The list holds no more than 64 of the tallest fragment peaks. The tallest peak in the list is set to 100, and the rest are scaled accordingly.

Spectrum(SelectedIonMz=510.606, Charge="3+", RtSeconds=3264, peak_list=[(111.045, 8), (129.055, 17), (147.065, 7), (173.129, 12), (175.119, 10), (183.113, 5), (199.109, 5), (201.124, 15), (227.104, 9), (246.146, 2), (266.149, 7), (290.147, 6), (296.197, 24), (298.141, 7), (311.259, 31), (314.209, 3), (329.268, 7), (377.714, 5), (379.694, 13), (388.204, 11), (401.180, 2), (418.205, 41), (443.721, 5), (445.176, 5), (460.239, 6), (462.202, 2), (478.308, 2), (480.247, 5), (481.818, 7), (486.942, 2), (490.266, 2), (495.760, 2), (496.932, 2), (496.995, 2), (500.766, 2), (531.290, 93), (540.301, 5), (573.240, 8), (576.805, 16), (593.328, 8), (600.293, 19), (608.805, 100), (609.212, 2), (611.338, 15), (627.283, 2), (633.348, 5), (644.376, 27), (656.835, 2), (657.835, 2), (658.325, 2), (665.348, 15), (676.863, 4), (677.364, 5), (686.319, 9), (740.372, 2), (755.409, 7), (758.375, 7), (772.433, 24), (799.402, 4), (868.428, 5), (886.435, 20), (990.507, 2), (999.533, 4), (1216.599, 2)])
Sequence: ISLPEAM[Oxidation]QLLQDR, very high, 99%
Molecular formula: C65H112N18O22S | Intensity explained: 78% | Taxon: Homo sapiens | Order taken from the database: I1-S2, P4-E5
Annotation:
173.129  a2
175.119  y1
183.113  b2-H2O
199.109  internal PE-CO
201.124  b2
227.104  internal PE
266.149  y4^2+
290.147  y2
296.197  b3-H2O
298.141  internal PEA
314.209  b3
377.714  y6-H2O^2+
401.180  y3-NH3
418.205  y3
445.176  internal PEAM[Oxidation]
460.239  y7^2+
495.760  y8^2+
531.290  y4
540.301  b5
573.240  internal PEAM[Oxidation]Q
576.805  y10-CH4SO^2+
593.328  b6-H2O
600.293  y10-NH3^2+
608.805  y10^2+
611.338  b6
633.348  y11-CH4SO^2+
644.376  y5
656.835  y11-NH3^2+
665.348  y11^2+
686.319  internal PEAM[Oxidation]QL
740.372  b7-H2O
755.409  y6-NH3
758.375  b7
772.433  y6
868.428  b8-H2O
886.435  b8
990.507  y8
1216.599  y10

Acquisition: Species: Homo sapiens. Proteins were digested with trypsin. Fragmentation | HCD.